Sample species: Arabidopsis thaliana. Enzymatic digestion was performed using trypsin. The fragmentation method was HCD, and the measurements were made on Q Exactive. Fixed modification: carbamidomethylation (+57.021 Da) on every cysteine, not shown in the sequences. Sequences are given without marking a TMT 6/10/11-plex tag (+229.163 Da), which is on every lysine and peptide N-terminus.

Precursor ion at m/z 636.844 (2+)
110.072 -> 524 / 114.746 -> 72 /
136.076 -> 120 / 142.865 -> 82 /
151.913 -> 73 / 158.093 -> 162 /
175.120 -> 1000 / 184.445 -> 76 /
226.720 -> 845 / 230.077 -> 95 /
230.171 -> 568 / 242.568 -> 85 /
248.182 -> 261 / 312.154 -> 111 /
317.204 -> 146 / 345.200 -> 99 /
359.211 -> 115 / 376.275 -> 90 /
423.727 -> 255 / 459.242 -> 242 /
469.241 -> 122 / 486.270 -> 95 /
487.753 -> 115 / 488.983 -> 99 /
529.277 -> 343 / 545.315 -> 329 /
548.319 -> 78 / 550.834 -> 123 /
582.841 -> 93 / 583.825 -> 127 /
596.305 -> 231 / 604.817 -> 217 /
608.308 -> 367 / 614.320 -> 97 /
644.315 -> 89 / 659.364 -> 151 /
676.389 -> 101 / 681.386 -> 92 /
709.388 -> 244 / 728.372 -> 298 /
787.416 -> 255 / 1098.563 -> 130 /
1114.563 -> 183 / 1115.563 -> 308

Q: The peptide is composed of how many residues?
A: 9 residues long.

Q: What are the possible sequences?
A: SLDNQPVDR [0.99]

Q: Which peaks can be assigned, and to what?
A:
175.120  y1
486.270  y4
614.320  y5
728.372  y6
317.204  b1
545.315  b3
659.364  b4
787.416  b5
1098.563  b8
158.093  y1-NH3
469.241  y4-NH3
312.154  int(PVD)
230.171  cleaved tag

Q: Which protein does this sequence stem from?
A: WD repeat-containing protein PCN (PCN, Q8RXU6), residues 802 to 810 (other genes whose proteins hold it: 3).